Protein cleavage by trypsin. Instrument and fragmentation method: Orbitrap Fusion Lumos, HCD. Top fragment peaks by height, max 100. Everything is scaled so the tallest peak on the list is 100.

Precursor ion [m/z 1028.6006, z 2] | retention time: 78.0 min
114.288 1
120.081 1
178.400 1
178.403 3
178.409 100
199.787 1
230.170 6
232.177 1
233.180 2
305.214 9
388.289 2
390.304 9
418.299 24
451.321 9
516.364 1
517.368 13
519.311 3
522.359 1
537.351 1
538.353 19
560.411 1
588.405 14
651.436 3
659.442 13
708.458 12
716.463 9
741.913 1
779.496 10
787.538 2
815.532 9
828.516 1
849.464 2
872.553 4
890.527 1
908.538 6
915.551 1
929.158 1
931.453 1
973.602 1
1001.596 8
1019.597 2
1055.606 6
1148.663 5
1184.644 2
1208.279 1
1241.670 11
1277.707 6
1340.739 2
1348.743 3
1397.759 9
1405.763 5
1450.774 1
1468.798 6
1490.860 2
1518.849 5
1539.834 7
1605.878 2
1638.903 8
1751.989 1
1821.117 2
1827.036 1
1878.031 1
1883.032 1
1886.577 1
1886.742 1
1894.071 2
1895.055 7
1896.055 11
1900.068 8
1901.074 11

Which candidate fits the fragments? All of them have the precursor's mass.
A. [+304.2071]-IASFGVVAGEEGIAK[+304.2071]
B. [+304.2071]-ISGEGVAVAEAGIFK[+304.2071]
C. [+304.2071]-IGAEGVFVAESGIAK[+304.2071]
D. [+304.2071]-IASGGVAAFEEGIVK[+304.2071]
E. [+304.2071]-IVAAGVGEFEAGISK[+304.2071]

Selected: E, [+304.2071]-IVAAGVGEFEAGISK[+304.2071]. Matched b and y ions by option: 5 for A, 4 for B, 9 for C, 4 for D and 28 for E.

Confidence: 99%
Annotation: 451.321: y1; 538.353: y2; 651.436: y3; 708.458: y4; 779.496: y5; 908.538: y6; 1055.606: y7; 1184.644: y8; 1241.670: y9; 1340.739: y10; 1397.759: y11; 1468.798: y12; 1539.834: y13; 1638.903: y14; 418.299: b1; 517.368: b2; 588.405: b3; 659.442: b4; 716.463: b5; 815.532: b6; 872.553: b7; 1001.596: b8; 1148.663: b9; 1277.707: b10; 1348.743: b11; 1405.763: b12; 1518.849: b13; 1605.878: b14; 890.527: y6-H2O; 1450.774: y12-H2O; 390.304: a1; 560.411: a3; 787.538: a6; 973.602: a8; 1490.860: a13; 1019.597: p-H2O^2; 120.081: imm(F); 305.214: tag ion